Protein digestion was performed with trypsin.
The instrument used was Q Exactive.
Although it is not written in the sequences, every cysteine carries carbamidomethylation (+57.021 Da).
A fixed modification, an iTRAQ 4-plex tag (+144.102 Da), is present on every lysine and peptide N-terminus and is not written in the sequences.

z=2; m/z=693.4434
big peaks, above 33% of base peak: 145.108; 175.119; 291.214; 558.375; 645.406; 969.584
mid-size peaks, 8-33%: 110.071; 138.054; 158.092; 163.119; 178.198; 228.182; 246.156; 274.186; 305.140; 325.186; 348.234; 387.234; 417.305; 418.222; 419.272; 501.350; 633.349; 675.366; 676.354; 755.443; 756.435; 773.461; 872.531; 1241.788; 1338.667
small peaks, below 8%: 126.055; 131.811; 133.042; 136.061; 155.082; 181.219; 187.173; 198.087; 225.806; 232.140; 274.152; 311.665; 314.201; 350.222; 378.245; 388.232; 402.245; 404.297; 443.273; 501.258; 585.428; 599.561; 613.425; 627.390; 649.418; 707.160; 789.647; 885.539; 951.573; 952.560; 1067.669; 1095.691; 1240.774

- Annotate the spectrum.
  y1 = 291.214 | y8 = 969.584 | cleaved tag = 145.108 | y4 = 558.375 | y5 = 645.406 | y3 = 501.350 | b1 = 417.305 | y6-NH3 = 756.435 | y6 = 773.461 | y1-NH3 = 274.186 | internal PVQ = 325.186 | y7 = 872.531 | y6²⁺ = 387.234 | y8-NH3 = 952.560 | b6 = 885.539 | b3 = 613.425 | y5-H2O²⁺ = 314.201 | y2 = 404.297 | y5-H2O = 627.390 | a3 = 585.428 | b6²⁺ = 443.273 | y8-H2O = 951.573 | internal GP = 155.082

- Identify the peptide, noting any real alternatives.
  - KPVQSGPLK	0.99